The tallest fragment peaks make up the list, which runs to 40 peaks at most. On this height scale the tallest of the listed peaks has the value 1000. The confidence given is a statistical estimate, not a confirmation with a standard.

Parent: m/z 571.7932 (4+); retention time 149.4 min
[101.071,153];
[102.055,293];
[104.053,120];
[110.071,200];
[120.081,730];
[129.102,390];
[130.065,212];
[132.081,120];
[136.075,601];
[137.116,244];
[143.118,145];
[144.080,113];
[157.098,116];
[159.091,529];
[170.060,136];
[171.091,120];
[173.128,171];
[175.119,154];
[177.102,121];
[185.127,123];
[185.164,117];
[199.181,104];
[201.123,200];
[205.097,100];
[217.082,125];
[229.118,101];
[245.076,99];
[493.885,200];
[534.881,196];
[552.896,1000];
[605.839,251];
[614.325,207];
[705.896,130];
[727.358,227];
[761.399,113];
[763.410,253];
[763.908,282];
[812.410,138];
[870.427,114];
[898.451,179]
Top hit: WTDENIDTVALKHFPNIDR - 0.90
Elemental formula: C102H154N28O32
Share of listed intensity explained: 37%
Bond coverage: 7 of 18
Protein: Cytoplasmic dynein 1 heavy chain 1 (DYNC1H1, Q14204)
Residues: 2845-2863
Organism: Homo sapiens
Order taken from the database: W1-I6, T8-V9, A10-K12, P15-D18
Ions assigned: 120.08 (imm. F) | 159.09 (imm. W) | 102.06 (imm. E) | 763.91 (y13++ 13C) | 763.41 (y13++) | 605.84 (y10++) | 614.33 (y5) | 110.07 (imm. H) | 898.45 (y7) | 175.12 (y1) | 705.90 (y12++) | 761.40 (y6)

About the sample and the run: Sample: Homo sapiens. The study characterizes the proteome of organ-confined prostate tumors and adjacent non-malignant prostate tissue from formalin-fixed paraffin-embedded radical prostatectomy specimens. Each sample was spiked with a Super-SILAC reference and fractionated before LC-MS/MS; this part holds a subset of the tumor and non-malignant samples. Sample details: material: prostate tissue (FFPE radical prostatectomy); extract: whole cell protein extract, SAX fractionated; method: Super-SILAC spike-in reference, Q Exactive. The digesting enzyme was trypsin. Method used for fragmentation: HCD.